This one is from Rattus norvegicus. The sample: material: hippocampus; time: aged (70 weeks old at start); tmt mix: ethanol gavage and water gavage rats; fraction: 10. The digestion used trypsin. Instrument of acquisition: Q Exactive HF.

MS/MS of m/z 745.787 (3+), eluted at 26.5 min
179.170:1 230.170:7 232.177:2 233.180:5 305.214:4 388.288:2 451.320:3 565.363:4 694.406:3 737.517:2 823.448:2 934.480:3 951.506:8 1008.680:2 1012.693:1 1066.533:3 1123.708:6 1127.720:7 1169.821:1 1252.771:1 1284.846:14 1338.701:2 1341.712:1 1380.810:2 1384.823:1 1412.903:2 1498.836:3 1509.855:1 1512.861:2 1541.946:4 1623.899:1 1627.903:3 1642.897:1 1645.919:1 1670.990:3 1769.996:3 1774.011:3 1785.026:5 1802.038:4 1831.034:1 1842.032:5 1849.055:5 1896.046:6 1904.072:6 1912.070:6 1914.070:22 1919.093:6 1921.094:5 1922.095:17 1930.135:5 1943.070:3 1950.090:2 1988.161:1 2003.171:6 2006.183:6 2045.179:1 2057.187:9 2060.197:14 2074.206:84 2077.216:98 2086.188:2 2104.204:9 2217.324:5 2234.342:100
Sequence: [TMTpro]-K[TMTpro]K[TMTpro]DQEENK[TMTpro]
Assignment confidence: highly likely, 90%
Elemental formula: C73[13C]28H171N17[15N]8O29 | Explained intensity: 11% | Backbone bonds with an ion: 7 of 7 | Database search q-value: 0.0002 | Species: Rattus norvegicus | Precursor neutral mass: 2234.339 Da | Residues whose order the peaks leave open: none
Assigned peaks: y1 +K[TMTpro] at 451.320; y2 +N at 565.363; y3 +E at 694.406; y4 +E at 823.448; y5 +Q at 951.506; y6 +D at 1066.533; y7 +K[TMTpro] at 1498.836; b1 +[TMTpro]-K[TMTpro] at 737.517; b2 +K[TMTpro] at 1169.821; b3 +D at 1284.846; b4 +Q at 1412.903; b5 +E at 1541.946; b6 +E at 1670.990; b7 +N at 1785.026; y5-NH3 at 934.480; whole tag at 305.214